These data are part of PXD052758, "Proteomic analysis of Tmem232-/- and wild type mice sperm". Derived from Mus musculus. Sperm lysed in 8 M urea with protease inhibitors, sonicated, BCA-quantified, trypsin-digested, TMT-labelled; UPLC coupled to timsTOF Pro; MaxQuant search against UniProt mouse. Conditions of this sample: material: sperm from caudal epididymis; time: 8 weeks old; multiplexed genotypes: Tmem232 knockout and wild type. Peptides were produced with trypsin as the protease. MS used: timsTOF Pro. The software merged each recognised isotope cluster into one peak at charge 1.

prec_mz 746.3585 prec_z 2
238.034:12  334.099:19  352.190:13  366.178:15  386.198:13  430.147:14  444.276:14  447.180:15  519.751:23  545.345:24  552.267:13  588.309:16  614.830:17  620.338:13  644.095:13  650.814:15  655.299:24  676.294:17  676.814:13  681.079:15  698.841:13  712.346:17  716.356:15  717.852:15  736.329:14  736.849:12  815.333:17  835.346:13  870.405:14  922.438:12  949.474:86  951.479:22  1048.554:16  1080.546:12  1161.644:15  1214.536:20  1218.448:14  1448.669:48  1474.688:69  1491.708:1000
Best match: FLEEYLSSTPQR and a sodium ion in place of a proton (+21.982 Da), position not fixed by the fragments
Est. probability: 0.40
Measured neutral mass: 1490.702 Da
Annotated peaks:
- 386.198: y7-NH3++
- 588.309: y5
- 951.479: y8
- 1080.546: y9
- 1214.536: y10-NH3
- 1491.708: parent